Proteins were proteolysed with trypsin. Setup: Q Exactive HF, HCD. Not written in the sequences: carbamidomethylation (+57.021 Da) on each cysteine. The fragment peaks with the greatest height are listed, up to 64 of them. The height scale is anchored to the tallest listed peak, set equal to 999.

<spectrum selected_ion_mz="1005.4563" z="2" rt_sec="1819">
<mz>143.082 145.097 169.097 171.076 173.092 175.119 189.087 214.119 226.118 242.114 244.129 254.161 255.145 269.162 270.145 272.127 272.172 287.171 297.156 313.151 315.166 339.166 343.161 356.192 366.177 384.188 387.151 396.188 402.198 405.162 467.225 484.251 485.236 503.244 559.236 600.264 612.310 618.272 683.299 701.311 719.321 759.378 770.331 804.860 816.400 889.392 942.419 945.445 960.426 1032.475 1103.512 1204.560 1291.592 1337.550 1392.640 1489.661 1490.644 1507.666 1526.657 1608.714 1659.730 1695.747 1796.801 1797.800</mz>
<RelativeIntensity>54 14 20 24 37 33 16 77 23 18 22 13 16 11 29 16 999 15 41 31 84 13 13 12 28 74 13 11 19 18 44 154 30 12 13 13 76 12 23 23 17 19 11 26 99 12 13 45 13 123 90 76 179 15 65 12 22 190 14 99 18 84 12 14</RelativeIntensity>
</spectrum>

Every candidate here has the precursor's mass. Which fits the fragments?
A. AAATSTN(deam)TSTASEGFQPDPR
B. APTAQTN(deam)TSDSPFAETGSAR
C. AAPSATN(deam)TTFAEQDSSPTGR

Option A.

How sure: 99%
Matched peaks: b(2) 143.082; internal AT-28 145.097; internal TS-18 171.076; internal AT 173.092; y(1) 175.119; internal TS 189.087; b(3) 214.119; internal QP 226.118; internal AAT 244.129; y(2)-18 254.161; y(2)-17 255.145; y(2) 272.172; a(4) 287.171; b(4)-18 297.156; b(4) 315.166; b(5)-18 384.188; b(5) 402.198; internal TSTN(deam) 405.162; y(4)-17 467.225; y(4) 484.251; b(6)-18 485.236; b(6) 503.244; b(7)-18 600.264; y(5) 612.310; b(7) 618.272; b(8)-18 701.311; b(8) 719.321; y(6) 759.378; y(15)^2 804.860; y(7) 816.400; b(10)-18 889.392; y(8) 945.445; b(11)-18 960.426; y(9) 1032.475; y(10) 1103.512; y(11) 1204.560; y(12) 1291.592; y(13) 1392.640; y(14)-18 1489.661; y(14)-17 1490.644; y(14) 1507.666; b(16) 1526.657; y(15) 1608.714; y(16) 1695.747; y(17) 1796.801; y(17) 13C 1797.800